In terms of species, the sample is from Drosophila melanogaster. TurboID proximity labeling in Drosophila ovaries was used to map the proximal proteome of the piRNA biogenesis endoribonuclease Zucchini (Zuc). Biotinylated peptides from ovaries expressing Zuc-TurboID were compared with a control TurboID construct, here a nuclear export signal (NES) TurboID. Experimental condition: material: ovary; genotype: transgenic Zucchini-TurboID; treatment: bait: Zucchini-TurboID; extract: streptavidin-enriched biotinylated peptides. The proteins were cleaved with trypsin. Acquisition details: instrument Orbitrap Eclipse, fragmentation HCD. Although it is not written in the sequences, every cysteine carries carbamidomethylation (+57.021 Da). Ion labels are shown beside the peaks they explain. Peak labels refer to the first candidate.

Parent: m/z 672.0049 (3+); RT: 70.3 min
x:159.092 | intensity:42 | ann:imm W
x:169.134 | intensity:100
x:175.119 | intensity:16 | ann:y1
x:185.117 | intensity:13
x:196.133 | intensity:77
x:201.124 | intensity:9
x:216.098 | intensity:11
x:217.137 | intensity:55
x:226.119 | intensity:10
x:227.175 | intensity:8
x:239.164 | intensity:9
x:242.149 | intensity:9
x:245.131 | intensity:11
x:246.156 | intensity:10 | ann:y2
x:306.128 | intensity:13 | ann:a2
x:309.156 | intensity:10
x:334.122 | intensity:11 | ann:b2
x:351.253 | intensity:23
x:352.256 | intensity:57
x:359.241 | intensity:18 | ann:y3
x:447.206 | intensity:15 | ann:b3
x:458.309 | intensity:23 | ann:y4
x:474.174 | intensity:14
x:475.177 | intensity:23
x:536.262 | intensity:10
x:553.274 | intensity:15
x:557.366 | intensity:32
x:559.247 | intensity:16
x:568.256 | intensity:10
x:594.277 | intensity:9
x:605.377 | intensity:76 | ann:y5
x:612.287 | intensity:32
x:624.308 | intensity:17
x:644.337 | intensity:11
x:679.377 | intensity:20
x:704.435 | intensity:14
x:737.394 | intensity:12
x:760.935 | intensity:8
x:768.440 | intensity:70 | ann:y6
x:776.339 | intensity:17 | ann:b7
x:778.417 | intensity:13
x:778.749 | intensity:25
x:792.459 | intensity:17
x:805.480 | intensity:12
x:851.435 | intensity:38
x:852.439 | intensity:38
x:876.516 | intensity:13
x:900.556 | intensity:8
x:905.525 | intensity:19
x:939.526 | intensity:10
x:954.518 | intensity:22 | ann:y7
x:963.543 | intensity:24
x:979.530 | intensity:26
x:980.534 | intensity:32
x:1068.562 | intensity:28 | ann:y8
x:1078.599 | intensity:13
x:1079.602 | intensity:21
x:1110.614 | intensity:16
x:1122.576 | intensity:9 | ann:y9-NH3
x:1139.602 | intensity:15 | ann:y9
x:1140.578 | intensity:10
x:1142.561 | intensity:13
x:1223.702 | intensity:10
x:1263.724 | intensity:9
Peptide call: M(ox)WITNGGVANWYFVLAR (very strong, 98%)
PTMs: oxidation on M1
Elemental formula: C95H136N24O23S
Calculated monoisotopic mass: 2012.9931 Da
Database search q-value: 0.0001
Protein match: Medium-chain specific acyl-CoA dehydrogenase, mitochondrial (Mcad, Q9VSA3)
Protein positions: 186-202